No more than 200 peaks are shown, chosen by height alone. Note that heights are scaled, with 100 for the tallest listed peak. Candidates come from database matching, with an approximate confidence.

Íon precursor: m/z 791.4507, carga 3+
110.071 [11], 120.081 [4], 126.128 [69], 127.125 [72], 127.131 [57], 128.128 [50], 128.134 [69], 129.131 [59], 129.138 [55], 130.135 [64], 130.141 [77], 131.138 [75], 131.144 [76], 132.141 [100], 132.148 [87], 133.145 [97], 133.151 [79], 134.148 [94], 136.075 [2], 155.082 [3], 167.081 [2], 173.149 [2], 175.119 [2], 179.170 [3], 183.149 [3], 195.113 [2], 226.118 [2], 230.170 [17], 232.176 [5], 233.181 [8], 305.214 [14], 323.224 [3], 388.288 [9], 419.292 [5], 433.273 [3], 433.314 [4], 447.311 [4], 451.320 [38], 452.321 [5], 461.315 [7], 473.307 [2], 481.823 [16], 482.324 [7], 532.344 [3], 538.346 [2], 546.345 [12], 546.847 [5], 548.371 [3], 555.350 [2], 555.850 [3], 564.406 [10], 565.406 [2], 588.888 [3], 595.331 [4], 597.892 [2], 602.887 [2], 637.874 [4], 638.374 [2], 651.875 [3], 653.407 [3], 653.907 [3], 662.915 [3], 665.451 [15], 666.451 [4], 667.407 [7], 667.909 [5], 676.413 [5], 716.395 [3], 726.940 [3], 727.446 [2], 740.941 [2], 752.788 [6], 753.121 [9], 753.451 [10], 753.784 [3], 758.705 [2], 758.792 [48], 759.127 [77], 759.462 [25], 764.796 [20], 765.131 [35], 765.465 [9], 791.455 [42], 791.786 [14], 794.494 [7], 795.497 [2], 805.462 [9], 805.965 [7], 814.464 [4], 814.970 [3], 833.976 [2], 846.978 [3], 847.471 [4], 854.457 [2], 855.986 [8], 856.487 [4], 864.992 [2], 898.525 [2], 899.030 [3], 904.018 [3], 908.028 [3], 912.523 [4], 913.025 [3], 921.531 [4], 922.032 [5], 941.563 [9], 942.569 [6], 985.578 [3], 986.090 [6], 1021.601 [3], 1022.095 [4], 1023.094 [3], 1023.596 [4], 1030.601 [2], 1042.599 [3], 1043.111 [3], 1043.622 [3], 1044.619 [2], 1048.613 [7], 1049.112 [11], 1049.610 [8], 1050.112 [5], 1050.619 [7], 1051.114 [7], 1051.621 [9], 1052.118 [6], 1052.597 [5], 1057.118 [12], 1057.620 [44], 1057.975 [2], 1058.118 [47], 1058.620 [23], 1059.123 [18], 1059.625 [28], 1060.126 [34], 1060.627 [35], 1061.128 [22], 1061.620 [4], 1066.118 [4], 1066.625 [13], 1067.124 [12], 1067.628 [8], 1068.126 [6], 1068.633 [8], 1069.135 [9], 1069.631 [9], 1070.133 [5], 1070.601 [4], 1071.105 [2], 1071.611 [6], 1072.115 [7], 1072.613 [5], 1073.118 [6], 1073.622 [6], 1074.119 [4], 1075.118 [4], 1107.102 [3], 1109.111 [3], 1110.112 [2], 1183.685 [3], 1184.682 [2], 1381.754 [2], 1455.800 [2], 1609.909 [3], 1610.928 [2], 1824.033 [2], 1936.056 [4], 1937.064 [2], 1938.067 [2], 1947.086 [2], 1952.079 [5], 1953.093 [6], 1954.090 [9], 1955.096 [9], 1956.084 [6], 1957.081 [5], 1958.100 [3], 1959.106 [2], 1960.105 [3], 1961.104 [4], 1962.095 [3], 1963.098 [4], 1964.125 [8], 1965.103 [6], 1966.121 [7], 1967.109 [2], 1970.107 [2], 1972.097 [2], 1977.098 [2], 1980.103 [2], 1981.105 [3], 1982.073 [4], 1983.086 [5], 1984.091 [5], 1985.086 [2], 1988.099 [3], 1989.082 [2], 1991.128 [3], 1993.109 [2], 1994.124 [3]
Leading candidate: [+304.2071]-RK[+304.2071]S[+79.9663]ELEFETLK[+304.2071] (high, 99%)
Calculated monoisotopic mass: 2371.3334 Da | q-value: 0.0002 | Order not fixed by the main ion series: S3-E4
Peak identities:
mz,ion
120.081,immonium F
126.128,tag reporter
127.125,tag reporter
127.131,tag reporter
128.128,tag reporter
128.134,tag reporter
129.131,tag reporter
129.138,tag reporter
130.135,tag reporter
130.141,tag reporter
131.138,tag reporter
131.144,tag reporter
132.141,tag reporter
132.148,tag reporter
133.145,tag reporter
133.151,tag reporter
134.148,tag reporter
305.214,tag ion
447.311,b2(2+)
451.320,y1
452.321,y1+i
461.315,b1
481.823,b3-H3PO4(2+)
482.324,b3-H3PO4(2+)+i
546.345,b4-H3PO4(2+)
546.847,b4-H3PO4(2+)+i
564.406,y2
565.406,y2+i
595.331,b4(2+)
602.887,b5-H3PO4(2+)
651.875,b5(2+)
665.451,y3
666.451,y3+i
667.407,b6-H3PO4(2+)
667.909,b6-H3PO4(2+)+i
716.395,b6(2+)
740.941,b7-H3PO4(2+)
758.792,parent-H3PO4(3+)
759.127,parent-H3PO4(3+)+i
759.462,parent-H3PO4(3+)+2i
791.455,parent(3+)
791.786,parent(3+)+i
794.494,y4
795.497,y4+i
805.462,b8-H3PO4(2+)
805.965,b8-H3PO4(2+)+i
854.457,b8(2+)
855.986,b9-H3PO4(2+)
856.487,b9-H3PO4(2+)+i
912.523,b10-H3PO4(2+)
913.025,b10-H3PO4(2+)+i
941.563,y5
942.569,y5+i
1042.599,b3-H2O
1052.597,y6-H2O
1070.601,y6
1071.611,y6+i
1072.613,y6+2i
1073.622,y6+3i
1183.685,y7
1184.682,y7+i
1381.754,y9-H3PO4
1609.909,b8-H3PO4

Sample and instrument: The sample under study is from Homo sapiens. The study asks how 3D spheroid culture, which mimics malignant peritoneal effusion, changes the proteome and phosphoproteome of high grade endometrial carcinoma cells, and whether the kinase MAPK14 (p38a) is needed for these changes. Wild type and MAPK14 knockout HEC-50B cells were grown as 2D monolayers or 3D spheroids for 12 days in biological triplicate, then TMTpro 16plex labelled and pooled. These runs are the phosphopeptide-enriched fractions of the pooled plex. The sample: strain: HEC-50B; material: cells; time: 12 days culture; extract: phosphopeptides (Fe-NTA enrichment); mixed conditions: wild type and MAPK14 knockout, 2D monolayer and 3D spheroid; fraction: 4. Digest: trypsin. The instrument was Orbitrap Exploris 480, and the fragmentation method was HCD.